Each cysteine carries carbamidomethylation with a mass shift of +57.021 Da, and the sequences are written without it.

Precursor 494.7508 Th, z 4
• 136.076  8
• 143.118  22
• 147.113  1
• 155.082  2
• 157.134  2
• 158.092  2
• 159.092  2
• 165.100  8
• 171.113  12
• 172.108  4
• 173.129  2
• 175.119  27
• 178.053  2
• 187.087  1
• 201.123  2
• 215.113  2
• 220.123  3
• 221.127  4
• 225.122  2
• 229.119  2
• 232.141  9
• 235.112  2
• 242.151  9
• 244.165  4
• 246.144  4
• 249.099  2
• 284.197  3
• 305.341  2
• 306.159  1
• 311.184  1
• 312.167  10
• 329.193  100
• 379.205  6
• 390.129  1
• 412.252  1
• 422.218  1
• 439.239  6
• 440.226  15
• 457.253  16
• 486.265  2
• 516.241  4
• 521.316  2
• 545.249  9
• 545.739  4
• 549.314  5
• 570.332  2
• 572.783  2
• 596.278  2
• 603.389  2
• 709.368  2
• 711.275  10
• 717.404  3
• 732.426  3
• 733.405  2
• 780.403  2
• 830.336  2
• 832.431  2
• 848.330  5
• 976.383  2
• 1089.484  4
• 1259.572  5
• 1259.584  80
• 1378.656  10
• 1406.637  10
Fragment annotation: no assignments
Interpretation: unidentified

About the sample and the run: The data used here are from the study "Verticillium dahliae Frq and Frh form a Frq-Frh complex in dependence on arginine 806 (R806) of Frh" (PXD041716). Sample from Verticillium dahliae JR2. The sample: strain: JR2; material: mycelium; medium: simulated xylem medium; time: 2 days; extract: GFP pull-down eluate. Digestion was done with trypsin. Data acquired on Q Exactive HF. Processing: isotope clusters collapsed and converted to charge 1; other peaks left as measured.